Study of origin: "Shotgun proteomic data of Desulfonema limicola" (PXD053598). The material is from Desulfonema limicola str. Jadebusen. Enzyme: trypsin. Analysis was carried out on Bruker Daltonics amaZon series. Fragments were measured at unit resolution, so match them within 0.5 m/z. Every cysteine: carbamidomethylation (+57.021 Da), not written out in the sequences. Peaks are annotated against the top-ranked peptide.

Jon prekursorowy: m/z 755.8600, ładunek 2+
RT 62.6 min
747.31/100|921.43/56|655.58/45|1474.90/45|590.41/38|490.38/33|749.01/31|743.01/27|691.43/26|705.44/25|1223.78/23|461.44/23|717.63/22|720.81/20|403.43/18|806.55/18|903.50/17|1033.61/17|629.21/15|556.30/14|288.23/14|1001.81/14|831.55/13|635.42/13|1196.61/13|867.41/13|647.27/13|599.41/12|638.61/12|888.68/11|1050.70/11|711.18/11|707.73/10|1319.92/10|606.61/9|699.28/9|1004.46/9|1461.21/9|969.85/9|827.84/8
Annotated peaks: y2 (288.23), y3 (403.43), y8^2 (461.44), y4 (490.38), b5 (590.41), y12^2 (699.28), b6 (705.44), prec-H2O^2 (747.31), y7 (806.55), b8-NH3 or y8-H2O (903.50), y8 (921.43), b9-NH3 (1004.46), y10 (1196.61), b11 (1223.78)
Proposed sequence: ISNFQDNTTSDLR
Confidence in the match: 99%
PTMs: none
Monoisotopic mass: 1509.7059 Da
Matched intensity: 48%
Bond coverage: 7 of 12
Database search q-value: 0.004
Protein match: Carboxy-terminal-processing protease (ctpA, A0A975BC75)
Protein positions: 206-218
Observed mass: 1509.705 Da
Order taken from the database: S2-N3, F4-Q5, N7-T9, L12-R13